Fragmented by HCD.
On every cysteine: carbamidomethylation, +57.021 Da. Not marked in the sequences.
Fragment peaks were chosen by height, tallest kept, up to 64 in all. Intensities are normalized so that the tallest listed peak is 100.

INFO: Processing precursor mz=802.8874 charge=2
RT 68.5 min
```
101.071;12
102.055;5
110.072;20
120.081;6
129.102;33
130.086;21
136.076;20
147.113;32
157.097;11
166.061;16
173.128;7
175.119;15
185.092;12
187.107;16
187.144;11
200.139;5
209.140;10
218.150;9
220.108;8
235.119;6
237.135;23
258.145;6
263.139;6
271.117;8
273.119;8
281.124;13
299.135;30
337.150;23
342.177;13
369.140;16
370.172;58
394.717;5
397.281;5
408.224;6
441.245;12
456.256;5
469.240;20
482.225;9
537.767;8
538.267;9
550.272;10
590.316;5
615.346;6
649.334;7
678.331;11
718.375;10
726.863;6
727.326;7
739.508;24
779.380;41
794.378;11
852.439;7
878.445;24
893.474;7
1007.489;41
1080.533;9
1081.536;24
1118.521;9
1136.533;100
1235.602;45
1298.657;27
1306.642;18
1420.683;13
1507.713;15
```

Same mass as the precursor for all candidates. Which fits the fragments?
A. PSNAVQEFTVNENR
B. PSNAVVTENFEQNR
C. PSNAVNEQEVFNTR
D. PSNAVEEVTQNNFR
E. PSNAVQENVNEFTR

Answer D: PSNAVEEVTQNNFR. The b and y ion matches total 10 for A, 10 for B, 10 for C, 16 for D and 10 for E.

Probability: 0.99
Identified fragments: y9 at 1136.533, b4 at 370.172, y10 at 1235.602, y6 at 779.380, y8 at 1007.489, b3 at 299.135, y7 at 878.445, b5 at 469.240, y11 at 1306.642, y13 at 1507.713, y1 at 175.119, b3-H2O at 281.124, a4 at 342.177, y12 at 1420.683, a5 at 441.245, immonium Q at 101.071, b2 at 185.092, y5 at 678.331, a2 at 157.097, p-NH3++ at 794.378, y4 at 550.272, y9-H2O at 1118.521, internal-SNA at 273.119, b7 at 727.326, immonium F at 120.081, immonium E at 102.055